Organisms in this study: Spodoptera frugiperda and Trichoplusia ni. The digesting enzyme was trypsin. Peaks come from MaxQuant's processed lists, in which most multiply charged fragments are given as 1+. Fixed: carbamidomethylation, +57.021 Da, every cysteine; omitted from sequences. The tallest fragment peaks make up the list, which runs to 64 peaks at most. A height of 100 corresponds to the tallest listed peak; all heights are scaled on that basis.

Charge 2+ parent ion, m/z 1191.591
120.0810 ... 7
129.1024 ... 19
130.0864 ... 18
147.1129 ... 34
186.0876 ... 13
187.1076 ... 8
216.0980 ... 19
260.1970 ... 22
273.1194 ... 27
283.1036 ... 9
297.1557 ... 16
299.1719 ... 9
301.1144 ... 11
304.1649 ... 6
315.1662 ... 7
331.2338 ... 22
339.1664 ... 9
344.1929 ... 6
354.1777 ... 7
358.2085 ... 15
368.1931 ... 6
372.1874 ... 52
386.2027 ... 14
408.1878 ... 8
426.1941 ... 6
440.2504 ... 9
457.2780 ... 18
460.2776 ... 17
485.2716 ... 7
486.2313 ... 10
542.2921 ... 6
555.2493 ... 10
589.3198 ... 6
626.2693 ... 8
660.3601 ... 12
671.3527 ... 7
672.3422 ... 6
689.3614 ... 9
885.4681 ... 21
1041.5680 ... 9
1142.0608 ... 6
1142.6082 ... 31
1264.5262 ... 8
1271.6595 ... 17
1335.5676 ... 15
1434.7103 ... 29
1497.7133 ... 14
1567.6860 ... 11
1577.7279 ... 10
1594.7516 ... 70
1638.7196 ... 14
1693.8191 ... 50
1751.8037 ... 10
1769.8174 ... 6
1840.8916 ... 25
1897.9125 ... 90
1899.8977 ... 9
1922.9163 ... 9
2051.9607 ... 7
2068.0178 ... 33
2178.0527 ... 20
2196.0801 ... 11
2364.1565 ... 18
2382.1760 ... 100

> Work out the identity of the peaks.
  147.11 y1 +K
  260.20 y2 +I
  331.23 y3 +A
  460.28 y4 +E
  589.32 y5 +E
  660.36 y6 +A
  885.47 y8 +PQ
  1041.57 y9 +R
  1142.61 y10 +T
  1271.66 y11 +E
  1434.71 y12 +Y
  1693.82 y14 +VC
  1840.89 y15 +F
  1897.91 y16 +G
  2068.02 y18 +GI
  2196.08 y19 +Q
  1142.06 y20(2+) +S
  187.11 b2 +VS
  315.17 b3 +Q
  372.19 b4 +G
  485.27 b5 +I
  542.29 b6 +G
  689.36 b7 +F
  1497.71 b13
  1922.92 b17
  2051.96 b18 +E
  129.10 y1-H2O
  130.09 y1-NH3
  2178.05 y19-H2O
  297.16 b3-H2O
  354.18 b4-H2O
  671.35 b7-H2O
  672.34 b7-NH3
  344.19 a4
  457.28 a5
  2382.18 precursor
  186.09 QG internal
  216.10 SQ internal
  273.12 SQG internal
  299.17 QGI internal
  304.16 GFV internal
  386.20 SQGI internal
  120.08 imm. F

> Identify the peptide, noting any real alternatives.
VSQGIGFVCYETRPQAEEAIK [very strong]